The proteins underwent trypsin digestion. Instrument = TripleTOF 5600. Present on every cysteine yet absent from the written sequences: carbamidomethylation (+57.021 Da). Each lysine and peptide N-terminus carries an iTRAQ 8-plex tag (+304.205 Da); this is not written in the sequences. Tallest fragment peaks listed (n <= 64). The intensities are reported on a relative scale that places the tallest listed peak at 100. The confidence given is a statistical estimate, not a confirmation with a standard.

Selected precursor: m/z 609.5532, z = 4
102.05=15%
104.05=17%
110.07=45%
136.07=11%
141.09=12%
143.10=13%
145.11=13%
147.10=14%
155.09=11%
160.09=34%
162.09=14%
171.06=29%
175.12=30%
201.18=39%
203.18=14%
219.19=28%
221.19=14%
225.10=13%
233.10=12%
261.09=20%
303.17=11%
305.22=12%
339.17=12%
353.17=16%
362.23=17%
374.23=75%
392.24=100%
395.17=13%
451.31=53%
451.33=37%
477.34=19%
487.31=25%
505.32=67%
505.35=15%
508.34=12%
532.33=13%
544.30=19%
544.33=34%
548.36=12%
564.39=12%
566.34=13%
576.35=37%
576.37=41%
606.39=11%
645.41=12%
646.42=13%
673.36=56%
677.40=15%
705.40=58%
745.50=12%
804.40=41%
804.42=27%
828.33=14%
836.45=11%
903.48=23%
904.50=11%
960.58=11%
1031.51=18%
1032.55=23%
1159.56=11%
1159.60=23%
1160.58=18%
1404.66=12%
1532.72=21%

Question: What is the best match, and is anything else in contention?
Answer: SLAEMESSHQQVMEQLQR
ID confidence: very strong

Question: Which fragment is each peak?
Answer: 102.05 is Imm-E, 104.05 is Imm-M, 110.07 is Imm-H, 175.12 is y1, 225.10 is internal SH, 233.10 is internal EM-CO, 261.09 is internal EM, 303.17 is y2, 392.24 is b1, 477.34 is a2, 487.31 is b2-H2O, 505.32 is b2, 544.33 is y4, 548.36 is a3, 576.37 is b3, 673.36 is y5, 705.40 is b4, 804.40 is y6, 836.45 is b5, 903.48 is y7, 1159.60 is y9, 1404.66 is b10, 1532.72 is b11

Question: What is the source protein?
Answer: TRIO and F-actin-binding protein (Triobp, Q99KW3), residues 1764 to 1781.

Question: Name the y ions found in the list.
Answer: y1, y2, y4, y5, y6, y7 and y9.